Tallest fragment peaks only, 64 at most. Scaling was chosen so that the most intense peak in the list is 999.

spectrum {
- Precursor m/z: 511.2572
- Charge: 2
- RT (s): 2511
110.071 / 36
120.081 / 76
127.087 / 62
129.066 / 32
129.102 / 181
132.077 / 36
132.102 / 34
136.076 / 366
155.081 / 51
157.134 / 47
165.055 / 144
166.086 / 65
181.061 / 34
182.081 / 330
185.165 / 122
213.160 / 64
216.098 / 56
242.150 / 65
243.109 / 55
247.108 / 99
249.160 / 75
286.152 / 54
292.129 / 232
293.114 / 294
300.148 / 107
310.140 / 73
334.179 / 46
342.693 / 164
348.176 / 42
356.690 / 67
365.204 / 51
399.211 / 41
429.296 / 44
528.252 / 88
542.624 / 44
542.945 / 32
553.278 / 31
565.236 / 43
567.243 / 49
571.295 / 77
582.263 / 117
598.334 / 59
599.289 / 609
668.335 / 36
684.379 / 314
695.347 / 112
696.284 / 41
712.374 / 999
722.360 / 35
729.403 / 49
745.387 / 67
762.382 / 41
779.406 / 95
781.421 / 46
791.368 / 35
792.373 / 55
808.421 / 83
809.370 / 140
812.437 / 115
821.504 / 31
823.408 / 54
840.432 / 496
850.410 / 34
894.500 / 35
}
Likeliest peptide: NQREALQY (confidence 99%)
Calculated mass: 1020.4989 Da
Mass error: +1.0 ppm
Bond coverage: 6 of 7
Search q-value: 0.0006
Protein match: E3 ubiquitin-protein transferase RMND5A (RMND5A, Q9H871)
Organism: Homo sapiens
Labelled peaks: 712.374 b6+ | 599.289 b5+ | 840.432 b7+ | 136.076 Imm-Y | 182.081 y1+ | 684.379 a6+ | 293.114 y2-NH3+ | 292.129 y2-H2O+ | 582.263 b5-NH3+ | 812.437 a7+ | 695.347 b6-NH3+ | 300.148 b5++ | 779.406 y6+ | 528.252 b4+ | 571.295 a5+ | 310.140 y2+ | 356.690 b6++ | 242.150 LQ internal | 243.109 b2+ | 286.152 RE internal | 823.408 b7-NH3+ | 348.176 b6-NH3++ | 399.211 b3+ | 762.382 y6-NH3+

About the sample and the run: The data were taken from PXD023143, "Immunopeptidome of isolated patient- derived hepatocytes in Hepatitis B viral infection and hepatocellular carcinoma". The analysed material came from Homo sapiens. The sample: extract: HLA-I bound peptides (immunoprecipitation). Take into account that no protease digestion was applied to these peptides. Fragmentation by HCD; spectra measured on Orbitrap Fusion Lumos.